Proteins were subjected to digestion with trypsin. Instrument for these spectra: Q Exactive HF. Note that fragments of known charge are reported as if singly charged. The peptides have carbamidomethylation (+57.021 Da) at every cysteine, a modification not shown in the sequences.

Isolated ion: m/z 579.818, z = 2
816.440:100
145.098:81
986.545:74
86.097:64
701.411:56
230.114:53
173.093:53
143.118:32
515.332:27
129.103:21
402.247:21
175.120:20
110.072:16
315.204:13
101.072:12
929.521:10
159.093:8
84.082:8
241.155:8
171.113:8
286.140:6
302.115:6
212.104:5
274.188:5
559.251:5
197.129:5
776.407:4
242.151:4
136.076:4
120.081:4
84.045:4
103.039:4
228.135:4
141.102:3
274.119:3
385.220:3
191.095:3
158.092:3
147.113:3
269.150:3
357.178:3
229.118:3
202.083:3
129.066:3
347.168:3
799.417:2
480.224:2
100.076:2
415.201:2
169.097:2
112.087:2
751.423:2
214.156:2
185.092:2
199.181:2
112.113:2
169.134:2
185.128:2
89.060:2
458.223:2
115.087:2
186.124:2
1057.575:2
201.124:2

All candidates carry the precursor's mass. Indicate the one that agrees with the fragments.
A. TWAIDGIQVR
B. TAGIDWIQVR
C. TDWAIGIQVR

Best fit: B
Matched ions (b and y): 5 for A, 12 for B and 5 for C.

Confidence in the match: near certain, 99%
Labelled peaks:
imm(Q-NH3): 84.045
imm(L/I): 86.097
imm(Q): 101.072
imm(R-NH3): 112.087
internal AG: 129.066
internal GI-CO: 143.118
a2+: 145.098
y1-NH3+: 158.092
imm(W): 159.093
internal GI: 171.113
b2+: 173.093
y1+: 175.120
internal ID-CO: 201.124
b3-H2O+: 212.104
internal IQ-CO: 214.156
internal QV: 228.135
internal ID: 229.118
b3+: 230.114
internal IQ: 242.151
internal DW-CO: 274.119
y2+: 274.188
internal GID: 286.140
internal DW: 302.115
internal AGID: 357.178
y3-NH3+: 385.220
y3+: 402.247
internal IDW: 415.201
b5+: 458.223
y4+: 515.332
y5+: 701.411
y6-NH3+: 799.417
y6+: 816.440
y7+: 929.521
y8+: 986.545
y9+: 1057.575